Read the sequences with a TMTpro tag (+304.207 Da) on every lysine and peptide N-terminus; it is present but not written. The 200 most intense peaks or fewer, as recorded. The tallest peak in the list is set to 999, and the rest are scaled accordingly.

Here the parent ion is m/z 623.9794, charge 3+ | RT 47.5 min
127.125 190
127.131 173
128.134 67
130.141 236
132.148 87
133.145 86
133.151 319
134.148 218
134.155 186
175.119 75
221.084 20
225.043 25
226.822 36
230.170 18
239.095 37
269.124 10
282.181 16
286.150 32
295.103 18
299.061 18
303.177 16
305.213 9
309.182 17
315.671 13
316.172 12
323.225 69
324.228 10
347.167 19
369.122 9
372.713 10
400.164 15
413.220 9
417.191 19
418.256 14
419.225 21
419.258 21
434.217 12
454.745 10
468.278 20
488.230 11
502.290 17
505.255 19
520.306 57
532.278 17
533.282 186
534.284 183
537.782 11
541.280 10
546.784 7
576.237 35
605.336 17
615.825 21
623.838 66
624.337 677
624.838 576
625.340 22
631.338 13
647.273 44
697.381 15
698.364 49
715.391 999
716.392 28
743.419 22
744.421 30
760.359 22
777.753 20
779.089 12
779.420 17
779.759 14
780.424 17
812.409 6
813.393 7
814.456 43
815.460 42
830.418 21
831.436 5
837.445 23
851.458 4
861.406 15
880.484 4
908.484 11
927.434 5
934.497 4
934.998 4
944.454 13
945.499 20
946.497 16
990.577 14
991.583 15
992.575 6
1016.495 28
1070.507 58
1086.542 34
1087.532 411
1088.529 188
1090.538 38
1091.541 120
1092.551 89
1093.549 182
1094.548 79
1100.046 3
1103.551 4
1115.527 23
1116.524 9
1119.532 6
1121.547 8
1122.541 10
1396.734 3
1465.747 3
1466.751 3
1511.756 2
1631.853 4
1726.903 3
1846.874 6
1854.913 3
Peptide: GGTPYGATTIAGGDGS[+27.9949]R
Reliability: 40%
Precursor neutral mass: 1868.916 Da
Fragment matches: y1 at 175.119; y3 at 347.167; y6 at 576.237; y7 at 647.273; y8 at 760.359; y9 at 861.406; b2 at 419.258; b3 at 520.306; b6 at 837.445; b7 at 908.484; b3-H2O at 502.290; a7 at 880.484; tag ion at 305.213; tag reporter at 127.125; tag reporter at 127.131; tag reporter at 128.134; tag reporter at 130.141; tag reporter at 132.148; tag reporter at 133.145; tag reporter at 133.151; tag reporter at 134.148; tag reporter at 134.155

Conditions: Cleavage enzyme: trypsin. The instrument was Orbitrap Fusion Lumos.